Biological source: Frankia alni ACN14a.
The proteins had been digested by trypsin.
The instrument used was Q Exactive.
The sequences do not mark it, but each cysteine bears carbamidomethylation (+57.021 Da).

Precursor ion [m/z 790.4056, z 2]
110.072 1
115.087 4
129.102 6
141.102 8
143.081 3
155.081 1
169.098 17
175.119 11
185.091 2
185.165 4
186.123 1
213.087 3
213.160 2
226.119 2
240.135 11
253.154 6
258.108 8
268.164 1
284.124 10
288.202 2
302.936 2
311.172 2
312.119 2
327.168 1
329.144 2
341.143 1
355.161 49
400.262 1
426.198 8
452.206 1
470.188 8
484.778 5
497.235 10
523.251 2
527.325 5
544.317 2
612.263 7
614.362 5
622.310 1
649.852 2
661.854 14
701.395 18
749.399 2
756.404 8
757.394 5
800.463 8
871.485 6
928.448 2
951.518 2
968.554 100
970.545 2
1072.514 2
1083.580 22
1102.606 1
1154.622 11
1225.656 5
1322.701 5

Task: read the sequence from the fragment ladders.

The precursor sits at m/z 790.4056 with charge 2+, so the neutral mass is 1578.797 Da.

The y series goes from the C-terminus, and its starting value is water plus a proton (19.018):
y1 175.119: +156.101 = R
y2 288.202: +113.083 = L/I
y ion 527.325: +239.123 = a gap that this step does not resolve
y ion 614.362: +87.037 = S
y ion 701.395: +87.033 = S
y ion 800.463: +99.068 = V
y ion 968.554: +168.091 = maybe A + P; order not shown
y ion 1083.580: +115.026 = D
y ion 1154.622: +71.042 = A
y ion 1225.656: +71.034 = A
y ion 1322.701: +97.045 = P
MH+ - last y ion: 257.10 = maybe A + W, or C(+57.02) + P, or E + Q; order not shown

b-ion ladder, read starting at the N-terminus, from a single proton (1.007):
b2 143.081: +142.074 = maybe A + A
b3 258.108: +115.027 = D
b4 355.161: +97.053 = P
b5 426.198: +71.037 = A
b6 497.235: +71.037 = A
b7 612.263: +115.028 = D

Reading, N- to C-terminus: [gap 142.074]DPAAD[gap 168.091]VSS[gap 239.123]LR (unresolved stretches are given as masses). Any L could be I.

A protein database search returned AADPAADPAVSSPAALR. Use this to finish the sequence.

142.074 = AA (calculated 142.074)
168.091 = PA (calculated 168.090)
239.123 = PAA (calculated 239.127)
Peptide mass: 1578.800 Da (calculated).

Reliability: very high, 99%
Identified fragments: 175.119: y1, 288.202: y2, 527.325: y5, 614.362: y6, 701.395: y7, 800.463: y8, 968.554: y10, 484.778: y10^2, 1083.580: y11, 1154.622: y12, 1225.656: y13, 1322.701: y14, 661.854: y14^2, 143.081: b2, 258.108: b3, 355.161: b4, 426.198: b5, 497.235: b6, 612.263: b7, 951.518: y10-NH3, 115.087: a2, 327.168: a4, 141.102: internal PA-CO, 169.098: internal PA, 185.091: internal SP, 213.087: internal DP, 240.135: internal PAA, 268.164: internal PAV, 284.124: internal ADP, 523.251: internal PAADPA